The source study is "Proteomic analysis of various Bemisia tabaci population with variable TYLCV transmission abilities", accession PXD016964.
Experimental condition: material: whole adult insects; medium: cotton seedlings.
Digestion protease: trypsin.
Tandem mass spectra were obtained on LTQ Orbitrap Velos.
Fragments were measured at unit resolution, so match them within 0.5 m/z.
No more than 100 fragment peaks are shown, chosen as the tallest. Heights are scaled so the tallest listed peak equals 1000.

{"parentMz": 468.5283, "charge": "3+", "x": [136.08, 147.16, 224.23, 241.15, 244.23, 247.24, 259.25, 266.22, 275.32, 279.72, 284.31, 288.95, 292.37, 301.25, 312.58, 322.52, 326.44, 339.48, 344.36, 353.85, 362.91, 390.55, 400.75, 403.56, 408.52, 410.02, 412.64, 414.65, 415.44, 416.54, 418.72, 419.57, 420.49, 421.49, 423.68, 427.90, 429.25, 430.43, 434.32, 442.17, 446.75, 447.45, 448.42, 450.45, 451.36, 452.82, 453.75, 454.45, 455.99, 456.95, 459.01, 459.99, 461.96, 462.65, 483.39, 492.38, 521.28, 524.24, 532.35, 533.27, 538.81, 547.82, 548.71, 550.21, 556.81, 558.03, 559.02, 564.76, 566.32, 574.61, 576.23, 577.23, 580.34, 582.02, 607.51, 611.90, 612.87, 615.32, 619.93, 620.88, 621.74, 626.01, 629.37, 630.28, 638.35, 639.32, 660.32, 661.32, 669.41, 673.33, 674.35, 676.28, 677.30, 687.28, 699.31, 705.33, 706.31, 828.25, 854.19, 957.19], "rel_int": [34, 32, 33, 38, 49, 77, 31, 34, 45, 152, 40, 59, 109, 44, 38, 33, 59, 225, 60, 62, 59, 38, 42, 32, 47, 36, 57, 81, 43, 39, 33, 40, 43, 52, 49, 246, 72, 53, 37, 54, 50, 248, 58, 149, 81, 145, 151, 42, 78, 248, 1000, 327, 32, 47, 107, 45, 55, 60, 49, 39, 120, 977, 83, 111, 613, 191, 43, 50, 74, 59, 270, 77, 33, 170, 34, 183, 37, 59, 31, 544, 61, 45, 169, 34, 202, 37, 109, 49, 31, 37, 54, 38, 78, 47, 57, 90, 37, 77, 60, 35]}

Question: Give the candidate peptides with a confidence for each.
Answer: YKEEC(mmts)EEYHK 90%

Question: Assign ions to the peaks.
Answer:
147.16: y1
414.65: b6²⁺
427.90: y6²⁺
429.25: y3-H2O
483.39: y7-H2O²⁺
547.82: y8-H2O²⁺
550.21: b4
556.81: y8²⁺
576.23: y4
577.23: y4 M+1
611.90: y9-H2O²⁺
620.88: y9²⁺
629.37: b9²⁺
699.31: b5
705.33: y5
706.31: y5 M+1
828.25: b6

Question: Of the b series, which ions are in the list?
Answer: b4, b5, b6 and b9.

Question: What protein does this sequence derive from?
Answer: Tropomyosin (BEMITA_LOCUS3840, A0A9P0A5S8), residues 69 to 78.

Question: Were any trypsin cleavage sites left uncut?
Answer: Count: 1. Location: after K2.